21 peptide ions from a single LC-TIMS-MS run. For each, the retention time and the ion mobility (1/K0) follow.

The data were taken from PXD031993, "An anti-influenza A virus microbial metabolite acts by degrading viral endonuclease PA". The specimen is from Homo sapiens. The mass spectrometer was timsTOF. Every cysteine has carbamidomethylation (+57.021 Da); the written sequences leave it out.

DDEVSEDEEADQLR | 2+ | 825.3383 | 23.3 min | 1.063
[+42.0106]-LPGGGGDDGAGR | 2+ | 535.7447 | 10.3 min | 0.871
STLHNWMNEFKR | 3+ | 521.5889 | 36.3 min | 0.802
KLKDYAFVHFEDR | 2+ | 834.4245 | 32.6 min | 1.074
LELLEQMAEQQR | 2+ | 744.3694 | 53.2 min | 1.024
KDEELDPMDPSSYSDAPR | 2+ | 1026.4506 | 39.7 min | 1.159
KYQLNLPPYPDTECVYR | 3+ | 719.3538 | 52.4 min | 0.900
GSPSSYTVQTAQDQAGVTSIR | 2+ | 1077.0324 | 35.4 min | 1.217
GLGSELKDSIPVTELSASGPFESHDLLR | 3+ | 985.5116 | 70.3 min | 1.095
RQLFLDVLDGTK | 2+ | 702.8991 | 57.9 min | 1.014
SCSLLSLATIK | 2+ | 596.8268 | 61.7 min | 0.921
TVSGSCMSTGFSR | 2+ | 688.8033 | 21.6 min | 0.982
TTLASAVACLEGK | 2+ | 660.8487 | 55.3 min | 0.967
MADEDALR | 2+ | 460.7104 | 14.0 min | 0.840
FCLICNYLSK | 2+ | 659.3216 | 60.1 min | 0.985
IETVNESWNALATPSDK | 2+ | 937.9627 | 50.1 min | 1.142
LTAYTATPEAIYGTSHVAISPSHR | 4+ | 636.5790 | 44.2 min | 0.921
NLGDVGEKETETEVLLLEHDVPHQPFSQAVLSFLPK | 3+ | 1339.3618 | 84.6 min | 1.290
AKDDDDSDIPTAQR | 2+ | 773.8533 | 10.0 min | 1.029
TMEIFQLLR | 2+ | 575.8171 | 78.5 min | 0.892
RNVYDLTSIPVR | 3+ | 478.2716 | 53.7 min | 0.777